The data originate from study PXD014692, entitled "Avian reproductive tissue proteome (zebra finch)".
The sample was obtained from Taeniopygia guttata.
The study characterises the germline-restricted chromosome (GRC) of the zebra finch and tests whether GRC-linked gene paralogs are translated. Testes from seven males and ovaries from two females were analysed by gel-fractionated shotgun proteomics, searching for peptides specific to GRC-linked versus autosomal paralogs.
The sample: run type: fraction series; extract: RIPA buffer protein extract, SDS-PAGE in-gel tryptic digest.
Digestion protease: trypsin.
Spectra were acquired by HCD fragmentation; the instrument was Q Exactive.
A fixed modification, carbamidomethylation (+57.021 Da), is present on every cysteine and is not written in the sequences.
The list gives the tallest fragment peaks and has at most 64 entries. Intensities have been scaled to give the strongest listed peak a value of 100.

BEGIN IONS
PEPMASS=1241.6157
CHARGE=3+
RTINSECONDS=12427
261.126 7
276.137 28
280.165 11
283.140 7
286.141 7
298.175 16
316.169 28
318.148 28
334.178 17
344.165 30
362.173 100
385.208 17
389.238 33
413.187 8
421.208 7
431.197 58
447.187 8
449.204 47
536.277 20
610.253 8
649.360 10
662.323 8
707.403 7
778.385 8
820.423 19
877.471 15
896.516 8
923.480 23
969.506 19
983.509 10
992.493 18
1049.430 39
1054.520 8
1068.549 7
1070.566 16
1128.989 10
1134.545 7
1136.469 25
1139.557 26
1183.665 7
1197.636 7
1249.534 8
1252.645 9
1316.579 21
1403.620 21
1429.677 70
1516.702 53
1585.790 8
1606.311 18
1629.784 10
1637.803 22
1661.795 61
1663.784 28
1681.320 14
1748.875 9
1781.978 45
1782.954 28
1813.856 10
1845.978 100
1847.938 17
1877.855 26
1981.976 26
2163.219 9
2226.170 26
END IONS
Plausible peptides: {"M(ox)TISPDYAYGSTGHPGIIPPNATLIFDVELM(ox)KLE": "90%"}
PTMs: oxidation on M1 and oxidation on M31 | Elemental formula: C168H260N38O53S2 | Intensity explained: 49% | Backbone bonds with an ion: 11 of 33 | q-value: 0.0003
Marked peaks: y(3) 389.24, y(4) 536.28, y(5) 649.36, y(7) 877.47, y(8) 992.49, y(9) 1139.56, y(10) 1252.65, y(16) 1845.98, y(16)²⁺ 923.48, y(20) 2226.17, y(30)²⁺ 1637.80, y(31)²⁺ 1681.32, b(3) 362.17, b(4) 449.20, b(18) 1877.86, b(3)-CH4SO 298.18, b(3)-H2O 344.17, b(4)-CH4SO 385.21, b(4)-H2O 431.20, b(30)-NH3²⁺ 1585.79, a(3) 334.18, a(4) 421.21, internal LM(ox) 261.13, internal M(ox)K 276.14, internal PNA 283.14, internal PDYA 447.19